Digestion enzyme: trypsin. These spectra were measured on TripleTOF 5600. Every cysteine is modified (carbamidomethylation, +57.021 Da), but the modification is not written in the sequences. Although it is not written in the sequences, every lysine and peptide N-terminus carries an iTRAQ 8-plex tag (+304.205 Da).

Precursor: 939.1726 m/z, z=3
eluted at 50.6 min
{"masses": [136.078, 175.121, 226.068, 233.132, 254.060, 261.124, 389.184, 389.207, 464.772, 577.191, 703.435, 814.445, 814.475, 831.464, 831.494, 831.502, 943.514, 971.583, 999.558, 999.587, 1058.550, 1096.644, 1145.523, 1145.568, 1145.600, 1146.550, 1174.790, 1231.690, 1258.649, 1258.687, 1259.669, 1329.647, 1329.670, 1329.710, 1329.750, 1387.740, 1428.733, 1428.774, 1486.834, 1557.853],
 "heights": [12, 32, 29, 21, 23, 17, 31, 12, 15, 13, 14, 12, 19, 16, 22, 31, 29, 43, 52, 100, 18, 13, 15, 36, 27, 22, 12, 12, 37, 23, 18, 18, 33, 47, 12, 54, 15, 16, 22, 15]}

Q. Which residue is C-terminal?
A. Residue: arginine (R).

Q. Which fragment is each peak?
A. y1 +R (175.12); y3 +VD (389.21); y7 (814.48); y8 +E (943.51); y9 +D (1058.55); y10 +S (1145.57); y11 +L (1258.65); y12 +A (1329.71); y13 +V (1428.77); b3 +RLE (703.44); b4 +Q (831.50); b5(2+) +P (464.77); b6 +A (999.59); b7 +P (1096.64); b9 +YQ (1387.74); b10 +V (1486.83); b11 +A (1557.85); int(PY) (261.12); int(PYQ) (389.18); Imm-Y (136.08)

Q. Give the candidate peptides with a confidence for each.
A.
* RLEQPAPYQVALSDELQALVDR - 99%

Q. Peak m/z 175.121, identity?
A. At m/z 175.121: y1, corresponding to the last residue (R), charge 1+.

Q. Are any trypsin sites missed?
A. 1, on the C-terminal side of R1.

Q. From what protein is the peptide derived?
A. Nicotinate phosphoribosyltransferase (NAPRT, A0ABI7VUL0), residues 510 to 531.

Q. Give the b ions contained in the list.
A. b3, b4, b5, b6, b7, b9, b10 and b11.